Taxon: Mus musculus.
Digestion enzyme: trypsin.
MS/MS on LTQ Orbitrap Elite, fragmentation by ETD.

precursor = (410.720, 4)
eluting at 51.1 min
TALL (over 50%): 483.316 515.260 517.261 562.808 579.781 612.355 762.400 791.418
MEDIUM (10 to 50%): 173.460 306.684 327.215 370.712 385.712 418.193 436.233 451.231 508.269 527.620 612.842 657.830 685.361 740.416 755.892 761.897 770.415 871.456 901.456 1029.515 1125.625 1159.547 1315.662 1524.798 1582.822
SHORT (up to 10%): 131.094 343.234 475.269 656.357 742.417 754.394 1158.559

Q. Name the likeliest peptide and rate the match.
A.
#1 TDPSVRPMQERVPK 99%

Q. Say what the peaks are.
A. 343.234 y3 +VPK, 131.094 z1 +K, 327.215 z3 +VP, 483.316 z4 +R, 612.355 z5 +E, 306.684 z5^2, 740.416 z6 +Q, 370.712 z6^2, 871.456 z7 +M, 436.233 z7^2, 562.808 z9^2 +RP, 761.897 z13^2, 508.269 z13^3, 418.193 c4, 517.261 c5 +V, 770.415 c7 +RP, 385.712 c7^2, 901.456 c8 +M, 451.231 c8^2, 1029.515 c9 +Q, 515.260 c9^2, 1158.559 c10 +E, 579.781 c10^2, 657.830 c11^2 +R, 755.892 c13^2 +VP, 1125.625 z9+H

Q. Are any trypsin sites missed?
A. The missed-cleavage count is 1, with no cut after R11.

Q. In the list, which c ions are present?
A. c4, c5, c7, c8, c9, c10, c11 and c13.